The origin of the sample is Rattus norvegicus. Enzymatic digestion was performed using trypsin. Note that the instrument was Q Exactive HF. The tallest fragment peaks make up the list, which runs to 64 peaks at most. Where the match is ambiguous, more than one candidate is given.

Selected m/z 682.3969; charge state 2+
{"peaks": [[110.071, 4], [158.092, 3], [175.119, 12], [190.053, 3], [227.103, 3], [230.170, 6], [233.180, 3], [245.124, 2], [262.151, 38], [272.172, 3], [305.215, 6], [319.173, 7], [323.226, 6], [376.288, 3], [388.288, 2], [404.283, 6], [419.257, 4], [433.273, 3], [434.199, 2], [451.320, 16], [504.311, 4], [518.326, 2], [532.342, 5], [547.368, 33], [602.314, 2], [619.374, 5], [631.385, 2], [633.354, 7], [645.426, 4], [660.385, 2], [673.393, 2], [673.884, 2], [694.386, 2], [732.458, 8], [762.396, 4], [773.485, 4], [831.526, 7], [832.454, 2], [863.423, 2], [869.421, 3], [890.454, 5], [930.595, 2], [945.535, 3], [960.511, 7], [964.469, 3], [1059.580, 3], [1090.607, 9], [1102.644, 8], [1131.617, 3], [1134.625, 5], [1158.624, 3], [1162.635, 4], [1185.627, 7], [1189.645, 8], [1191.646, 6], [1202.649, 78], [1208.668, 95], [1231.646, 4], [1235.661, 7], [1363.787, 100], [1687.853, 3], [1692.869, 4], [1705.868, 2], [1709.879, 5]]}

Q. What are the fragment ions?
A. 175.119 [y1 +R], 262.151 [y2 +S], 434.199 [y4 +GD], 960.511 [y9], 404.283 [b1 +[+304.2071]-V], 518.326 [b2 +N], 619.374 [b3 +T], 732.458 [b4 +L], 831.526 [b5 +V], 930.595 [b6 +V], 1102.644 [b8 +GD], 158.092 [y1-NH3], 245.124 [y2-NH3], 376.288 [a1], 673.393 [p-H2O^2], 673.884 [p-NH3^2], 1363.787 [p], 305.215 [cleaved tag]

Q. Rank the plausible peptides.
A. {"[+304.2071]-VNTLVVGDSR": "almost certain"}